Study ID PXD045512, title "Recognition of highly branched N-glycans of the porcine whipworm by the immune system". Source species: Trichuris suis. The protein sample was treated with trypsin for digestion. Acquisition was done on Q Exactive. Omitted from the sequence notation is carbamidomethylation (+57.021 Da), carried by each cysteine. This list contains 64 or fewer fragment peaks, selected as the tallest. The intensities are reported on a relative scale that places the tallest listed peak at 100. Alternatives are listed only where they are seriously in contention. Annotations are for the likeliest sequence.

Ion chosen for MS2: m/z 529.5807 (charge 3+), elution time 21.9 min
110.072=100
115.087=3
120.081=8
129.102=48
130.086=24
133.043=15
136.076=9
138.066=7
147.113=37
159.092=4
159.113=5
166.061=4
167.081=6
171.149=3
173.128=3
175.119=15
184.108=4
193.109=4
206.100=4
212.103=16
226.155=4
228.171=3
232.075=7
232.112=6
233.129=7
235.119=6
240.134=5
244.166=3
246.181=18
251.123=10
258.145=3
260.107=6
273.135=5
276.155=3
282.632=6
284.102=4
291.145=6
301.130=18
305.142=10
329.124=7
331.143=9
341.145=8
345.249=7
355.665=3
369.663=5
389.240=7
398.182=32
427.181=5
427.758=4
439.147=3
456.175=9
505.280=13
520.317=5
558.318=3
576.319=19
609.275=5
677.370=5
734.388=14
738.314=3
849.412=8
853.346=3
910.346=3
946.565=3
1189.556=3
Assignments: 110.072 = immonium H; 129.102 = y1-H2O; 147.113 = y1; 398.182 = b3; 130.086 = y1-NH3; 576.319 = y5; 246.181 = y2; 301.130 = internal-YH; 212.103 = internal-PN; 133.043 = immonium C(cam); 734.388 = y7; 505.280 = y4; 305.142 = b5++; 136.076 = immonium Y; 331.143 = internal-ACV; 456.175 = internal-PNED; 341.145 = internal-PNE; 849.412 = y8; 232.075 = internal-AC; 345.249 = y3; 233.129 = a2; 260.107 = internal-CV; 232.112 = internal-CV-CO; 235.119 = internal-HP; 677.370 = y6; 369.663 = b6++; 609.275 = b5; 273.135 = internal-YH-CO; 427.181 = b7++; 184.108 = internal-PN-CO; 228.171 = y2-H2O; 738.314 = b6; 1189.556 = y11; 173.128 = y3++; 853.346 = b7
Potential peptides:
* PYHPNEDGTACVVK (0.99)
Mods: only the fixed ones | Theoretical neutral mass: 1585.7195 Da | Precursor error: +0.5 ppm | Share of listed intensity explained: 77% | Backbone bonds with an ion: 10 of 13 | Measured neutral mass: 1585.720 Da | Order not fixed by the main ion series: P1-H3, P4-N5